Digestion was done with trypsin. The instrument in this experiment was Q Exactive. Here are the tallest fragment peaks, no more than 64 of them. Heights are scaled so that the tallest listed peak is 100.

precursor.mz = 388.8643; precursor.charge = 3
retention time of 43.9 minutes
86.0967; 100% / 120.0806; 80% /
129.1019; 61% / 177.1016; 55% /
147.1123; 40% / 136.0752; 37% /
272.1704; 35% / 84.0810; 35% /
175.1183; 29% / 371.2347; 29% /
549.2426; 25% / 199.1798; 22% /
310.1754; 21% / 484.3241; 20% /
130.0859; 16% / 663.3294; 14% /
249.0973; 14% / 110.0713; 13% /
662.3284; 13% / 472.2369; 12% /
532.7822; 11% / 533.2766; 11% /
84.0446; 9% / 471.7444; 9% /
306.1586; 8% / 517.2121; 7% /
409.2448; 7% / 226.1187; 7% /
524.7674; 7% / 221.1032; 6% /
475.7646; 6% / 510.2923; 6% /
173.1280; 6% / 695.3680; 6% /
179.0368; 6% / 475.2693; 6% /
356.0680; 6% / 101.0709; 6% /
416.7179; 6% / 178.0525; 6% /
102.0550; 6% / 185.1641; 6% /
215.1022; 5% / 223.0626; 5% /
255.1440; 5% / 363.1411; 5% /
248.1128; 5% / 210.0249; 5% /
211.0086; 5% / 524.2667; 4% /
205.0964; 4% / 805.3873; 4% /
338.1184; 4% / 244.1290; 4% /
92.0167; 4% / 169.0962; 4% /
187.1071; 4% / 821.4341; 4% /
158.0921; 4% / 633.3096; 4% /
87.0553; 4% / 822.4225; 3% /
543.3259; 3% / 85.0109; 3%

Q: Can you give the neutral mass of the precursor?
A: Result 1163.571 Da; calc: (m/z − 1.00728) × 3.

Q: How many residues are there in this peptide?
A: Residue count: 10.

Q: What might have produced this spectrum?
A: GFQHNATVYK (prob. 99%)

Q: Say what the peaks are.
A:
147.1123: y1
310.1754: y2
409.2448: y3
510.2923: y4
695.3680: y6
416.7179: y7^2
205.0964: b2
129.1019: y1-18
130.0859: y1-17
471.7444: y8-18^2
472.2369: y8-17^2
177.1016: a2
84.0446: immonium Q-17
84.0810: immonium K-17
87.0553: immonium N
101.0709: immonium Q
110.0713: immonium H
120.0806: immonium F
136.0752: immonium Y

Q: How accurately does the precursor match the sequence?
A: Taking 388.8647 as the calculated m/z, the error equals -1.1 ppm.